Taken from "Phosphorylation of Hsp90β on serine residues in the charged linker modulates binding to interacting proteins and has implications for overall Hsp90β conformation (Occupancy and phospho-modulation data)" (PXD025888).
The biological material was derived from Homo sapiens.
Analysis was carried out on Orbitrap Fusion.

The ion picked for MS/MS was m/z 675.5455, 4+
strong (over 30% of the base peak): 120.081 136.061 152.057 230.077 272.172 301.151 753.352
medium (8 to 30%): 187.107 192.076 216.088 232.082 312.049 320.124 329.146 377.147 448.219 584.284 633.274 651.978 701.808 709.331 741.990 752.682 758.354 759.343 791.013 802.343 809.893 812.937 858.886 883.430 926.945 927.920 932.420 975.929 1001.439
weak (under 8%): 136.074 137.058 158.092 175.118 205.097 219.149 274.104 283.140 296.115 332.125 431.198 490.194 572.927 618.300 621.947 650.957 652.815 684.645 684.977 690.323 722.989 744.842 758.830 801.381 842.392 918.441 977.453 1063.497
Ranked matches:
  GGDVFGDTSFLSNHGGSSGSTHRS(ph)PR (confidence 75%)
  GGDVFGDTSFLSNHGGS(ph)SGSTHRSPR (confidence 10%)
  GGDVFGDTSFLSNHGGSS(ph)GSTHRSPR (confidence 10%)
The site of the modification is ambiguous.
From protein: Cdc42 effector protein 1 (CDC42EP1, Q00587)
Location: 54-79
Measured neutral mass: 2698.153 Da
Peaks accounted for, assuming the first: 120.081 [imm(F)], 158.092 [y1-17], 175.118 [y1], 205.097 [int. FG], 230.077 [b3], 272.172 [y2], 274.104 [int. GDT], 301.151 [a4], 320.124 [int. FGD], 329.146 [b4], 572.927 [y16^3+], 584.284 [y12-98^2+], 621.947 [y17^3+], 633.274 [y12^2+], 650.957 [y18^3+], 652.815 [y13-98^2+], 684.645 [y19^3+], 684.977 [y19^3+ M+1], 701.808 [y13^2+], 722.989 [y20^3+], 741.990 [y21^3+], 753.352 [y15-98^2+], 758.830 [y14^2+], 759.343 [y14^2+ M+1], 791.013 [y22^3+], 802.343 [y15^2+], 809.893 [y16-98^2+], 858.886 [y16^2+], 883.430 [y17-98^2+], 926.945 [y18-98^2+], 932.420 [y17^2+], 975.929 [y18^2+], 1063.497 [y21-98^2+]